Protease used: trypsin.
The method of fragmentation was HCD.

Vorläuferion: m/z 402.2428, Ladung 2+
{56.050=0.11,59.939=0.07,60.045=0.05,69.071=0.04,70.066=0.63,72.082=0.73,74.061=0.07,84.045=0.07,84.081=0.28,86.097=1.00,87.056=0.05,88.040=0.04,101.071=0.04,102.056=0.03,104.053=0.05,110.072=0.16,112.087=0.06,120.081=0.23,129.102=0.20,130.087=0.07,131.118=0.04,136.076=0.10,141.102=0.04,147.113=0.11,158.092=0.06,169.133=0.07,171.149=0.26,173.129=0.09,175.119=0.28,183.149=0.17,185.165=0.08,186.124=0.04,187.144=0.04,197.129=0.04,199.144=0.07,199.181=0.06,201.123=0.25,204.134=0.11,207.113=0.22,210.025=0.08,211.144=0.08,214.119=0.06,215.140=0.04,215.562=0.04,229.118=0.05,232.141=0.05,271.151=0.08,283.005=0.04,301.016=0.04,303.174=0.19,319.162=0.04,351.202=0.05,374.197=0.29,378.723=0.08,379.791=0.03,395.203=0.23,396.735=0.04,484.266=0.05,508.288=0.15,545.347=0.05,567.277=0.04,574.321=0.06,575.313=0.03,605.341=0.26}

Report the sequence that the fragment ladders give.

The neutral mass of the precursor (m/z 402.2428, 2+) is 802.471 Da.

With water plus a proton (19.018) as the starting point, the y ladder from the C-terminus reads:
y1 175.119: +156.101 = R
y2 232.141: +57.022 = G
y3 395.203: +163.062 = Y
y4 508.288: +113.085 = L/I
y5 605.341: +97.053 = P
Gap from the last y ion to MH+: 198.14 = maybe V + V

Sequence with mass gaps: <gap 198.14>PLYGR. Mass does not tell L from I, so L stands for either.

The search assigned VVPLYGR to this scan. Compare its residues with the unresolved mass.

VV weighs 198.137, for the gap of 198.14.
Total: 802.470 Da calculated, 802.471 Da from the precursor.

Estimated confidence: 98%
Ions assigned:
175.119  y1
232.141  y2
395.203  y3
508.288  y4
605.341  y5
303.174  y5^2+
199.144  b2
158.092  y1-17
171.149  a2
169.133  internal VP-28
183.149  internal PL-28
197.129  internal VP
211.144  internal PL
70.066  imm. P
72.082  imm. V
86.097  imm. L/I
112.087  imm. R-17
136.076  imm. Y